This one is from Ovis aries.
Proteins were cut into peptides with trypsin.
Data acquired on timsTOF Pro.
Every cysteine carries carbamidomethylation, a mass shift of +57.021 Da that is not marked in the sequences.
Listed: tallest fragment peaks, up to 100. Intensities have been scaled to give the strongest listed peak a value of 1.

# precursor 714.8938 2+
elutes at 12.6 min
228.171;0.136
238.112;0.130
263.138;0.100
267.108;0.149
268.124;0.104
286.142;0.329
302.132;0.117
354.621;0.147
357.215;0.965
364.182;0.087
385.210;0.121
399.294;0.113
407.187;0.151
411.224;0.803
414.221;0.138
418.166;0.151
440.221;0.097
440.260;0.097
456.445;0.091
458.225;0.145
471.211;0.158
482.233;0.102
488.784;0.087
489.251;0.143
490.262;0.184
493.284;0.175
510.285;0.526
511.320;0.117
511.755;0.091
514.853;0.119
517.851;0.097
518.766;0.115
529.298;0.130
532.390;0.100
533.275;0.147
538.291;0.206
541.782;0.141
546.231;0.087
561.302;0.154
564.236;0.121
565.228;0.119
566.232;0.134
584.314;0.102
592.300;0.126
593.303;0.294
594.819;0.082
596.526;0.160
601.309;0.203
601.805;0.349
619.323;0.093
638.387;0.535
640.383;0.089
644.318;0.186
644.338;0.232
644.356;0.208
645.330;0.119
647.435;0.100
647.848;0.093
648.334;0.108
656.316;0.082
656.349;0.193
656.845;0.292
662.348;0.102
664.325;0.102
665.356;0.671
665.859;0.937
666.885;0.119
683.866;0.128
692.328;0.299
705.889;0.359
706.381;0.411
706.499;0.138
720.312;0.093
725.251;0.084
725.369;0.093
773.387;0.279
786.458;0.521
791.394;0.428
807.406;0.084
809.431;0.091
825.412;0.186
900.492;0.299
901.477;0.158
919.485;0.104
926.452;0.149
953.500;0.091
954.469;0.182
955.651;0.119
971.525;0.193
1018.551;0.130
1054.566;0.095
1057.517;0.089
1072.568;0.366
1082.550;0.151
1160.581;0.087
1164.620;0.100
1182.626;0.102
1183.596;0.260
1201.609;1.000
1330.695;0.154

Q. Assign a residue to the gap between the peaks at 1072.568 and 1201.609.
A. That is a gap of 129.041, so it matches glutamate (E) (residue mass 129.043).

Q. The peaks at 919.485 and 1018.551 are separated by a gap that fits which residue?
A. Taking the difference yields 99.066, in agreement with valine (V), residue mass 99.068.

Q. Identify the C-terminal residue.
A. Lysine, i.e. K.

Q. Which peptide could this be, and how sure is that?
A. VKETADFKVYTK
How sure: 99%

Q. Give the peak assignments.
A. 228.17: b_2; 263.14: internal-VY; 302.13: internal-ETA; 357.22: b_3; 411.22: y_3; 529.30: b_5; 592.30: y_10-H2O^2; 601.31: y_10^2; 638.39: y_5; 656.35: y_11-H2O^2; 656.85: y_11-NH3^2; 665.36: y_11^2; 665.86: y_11^2 M+1; 705.89: parent-H2O^2; 706.38: parent-NH3^2; 773.39: b_7-H2O; 791.39: b_7; 901.48: b_8-H2O; 919.49: b_8; 971.53: y_8; 1018.55: b_9; 1054.57: y_9-H2O; 1072.57: y_9; 1183.60: y_10-H2O; 1201.61: y_10

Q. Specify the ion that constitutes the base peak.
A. Peak at m/z 1201.609, assigned y_10: the last 10 residues (ETADFKVYTK), charge 1+.

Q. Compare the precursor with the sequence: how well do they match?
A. Compared with the calculated m/z (714.8903), the error amounts to +4.9 ppm.

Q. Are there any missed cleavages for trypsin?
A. 2, namely after K2 and K8.

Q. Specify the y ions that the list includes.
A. y3, y5, y8, y9, y10 and y11.